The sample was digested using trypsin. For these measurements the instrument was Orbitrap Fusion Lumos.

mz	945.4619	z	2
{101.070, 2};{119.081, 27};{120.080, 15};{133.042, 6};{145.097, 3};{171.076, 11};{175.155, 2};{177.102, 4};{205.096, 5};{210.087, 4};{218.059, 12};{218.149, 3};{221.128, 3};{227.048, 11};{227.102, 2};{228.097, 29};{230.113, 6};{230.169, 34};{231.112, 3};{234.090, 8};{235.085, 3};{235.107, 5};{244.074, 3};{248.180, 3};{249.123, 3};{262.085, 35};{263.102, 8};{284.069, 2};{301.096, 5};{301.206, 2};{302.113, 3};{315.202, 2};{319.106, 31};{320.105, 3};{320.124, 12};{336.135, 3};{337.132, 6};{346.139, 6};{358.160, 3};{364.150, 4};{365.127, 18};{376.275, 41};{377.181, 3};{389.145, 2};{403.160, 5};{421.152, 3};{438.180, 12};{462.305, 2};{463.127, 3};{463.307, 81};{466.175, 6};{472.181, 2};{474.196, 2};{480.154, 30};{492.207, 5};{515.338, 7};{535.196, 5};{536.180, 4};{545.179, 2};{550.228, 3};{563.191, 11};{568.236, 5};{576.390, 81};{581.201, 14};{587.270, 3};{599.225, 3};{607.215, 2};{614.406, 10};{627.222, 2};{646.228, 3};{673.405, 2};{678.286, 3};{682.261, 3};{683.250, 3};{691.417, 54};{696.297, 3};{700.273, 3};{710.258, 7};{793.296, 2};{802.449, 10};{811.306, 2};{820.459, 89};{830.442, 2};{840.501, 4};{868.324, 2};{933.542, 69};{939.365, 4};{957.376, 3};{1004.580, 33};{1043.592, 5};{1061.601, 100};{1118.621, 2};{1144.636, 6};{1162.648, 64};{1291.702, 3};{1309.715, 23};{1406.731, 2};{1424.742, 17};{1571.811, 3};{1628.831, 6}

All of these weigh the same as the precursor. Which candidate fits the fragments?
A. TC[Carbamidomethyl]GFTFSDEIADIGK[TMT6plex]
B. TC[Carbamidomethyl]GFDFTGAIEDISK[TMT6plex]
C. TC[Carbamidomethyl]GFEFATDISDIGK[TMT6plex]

Option B: TC[Carbamidomethyl]GFDFTGAIEDISK[TMT6plex]. Count of matched b and y ions: 7 for A, 18 for B and 7 for C.

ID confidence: 99%
What each peak is:
376.275 y1
463.307 y2
576.390 y3
691.417 y4
820.459 y5
933.542 y6
1004.580 y7
1061.601 y8
1162.648 y9
1309.715 y10
1424.742 y11
1571.811 y12
1628.831 y13
262.085 b2
319.106 b3
466.175 b4
581.201 b5
957.376 b9
673.405 y4-H2O
802.449 y5-H2O
1043.592 y8-H2O
1144.636 y9-H2O
1291.702 y10-H2O
1406.731 y11-H2O
244.074 b2-H2O
301.096 b3-H2O
563.191 b5-H2O
710.258 b6-H2O
811.306 b7-H2O
868.324 b8-H2O
939.365 b9-H2O
234.090 a2
438.180 a4
177.102 int(GF-CO)
205.096 int(GF)
218.059 int(C[Carbamidomethyl]G)
221.128 int(FT-CO)
230.113 int(TGA)
231.112 int(FT-H2O)
235.107 int(FD-CO)
249.123 int(FT)
263.102 int(FD)
320.124 int(GFD)
346.139 int(DFT-H2O)
358.160 int(IED)
364.150 int(DFT)
365.127 int(C[Carbamidomethyl]GF)
377.181 int(FTGA)
480.154 int(C[Carbamidomethyl]GFD)
120.080 F immonium
133.042 C(cam) immonium
230.169 whole tag